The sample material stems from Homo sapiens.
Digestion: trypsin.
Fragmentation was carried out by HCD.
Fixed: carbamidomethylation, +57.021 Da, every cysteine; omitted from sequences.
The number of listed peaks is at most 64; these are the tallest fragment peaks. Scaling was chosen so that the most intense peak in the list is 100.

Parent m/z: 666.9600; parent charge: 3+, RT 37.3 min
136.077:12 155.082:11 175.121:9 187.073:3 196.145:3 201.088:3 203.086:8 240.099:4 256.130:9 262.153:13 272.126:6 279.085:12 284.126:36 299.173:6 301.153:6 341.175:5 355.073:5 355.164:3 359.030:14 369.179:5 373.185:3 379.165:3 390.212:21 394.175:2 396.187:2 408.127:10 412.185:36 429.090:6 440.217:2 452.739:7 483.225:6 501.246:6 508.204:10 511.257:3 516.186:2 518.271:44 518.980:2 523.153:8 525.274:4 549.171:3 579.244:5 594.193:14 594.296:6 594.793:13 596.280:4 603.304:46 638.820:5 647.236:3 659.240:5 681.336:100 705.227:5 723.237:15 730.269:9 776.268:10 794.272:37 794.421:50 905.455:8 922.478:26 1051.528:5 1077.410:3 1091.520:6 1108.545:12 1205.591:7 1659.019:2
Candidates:
1) M[+15.9949]MEDAEAPGEQLYQQSR - 0.60
2) MM[+15.9949]EDAEAPGEQLYQQSR - 0.40
Same sequence; the site is what is uncertain.
Species: Homo sapiens | Observed mass: 1997.858 Da
Labelled peaks under the best match: 681.336 -> y5; 794.421 -> y6; 603.304 -> y10^2; 518.271 -> y4; 794.272 -> b7; 412.185 -> int(PGEQ); 284.126 -> int(PGE); 922.478 -> y7; 390.212 -> y3; 723.237 -> b6; 594.193 -> b5; 594.793 -> y10-17^2; 262.153 -> y2; 1108.545 -> y9; 136.077 -> immonium Y; 279.085 -> b2; 155.082 -> int(PG); 776.268 -> b7-18; 408.127 -> b3; 175.121 -> y1; 523.153 -> b4; 905.455 -> y7-17; 1205.591 -> y10; 452.739 -> y7-18^2; 272.126 -> int(AEA); 594.296 -> y10-18^2; 501.246 -> y4-17; 1091.520 -> y9-17; 659.240 -> b6-64; 638.820 -> y11^2; 1051.528 -> y8; 341.175 -> y5^2; 369.179 -> int(AEAP); 705.227 -> b6-18; 355.164 -> int(EAPG); 373.185 -> y3-17; 201.088 -> int(AE); 187.073 -> int(DA)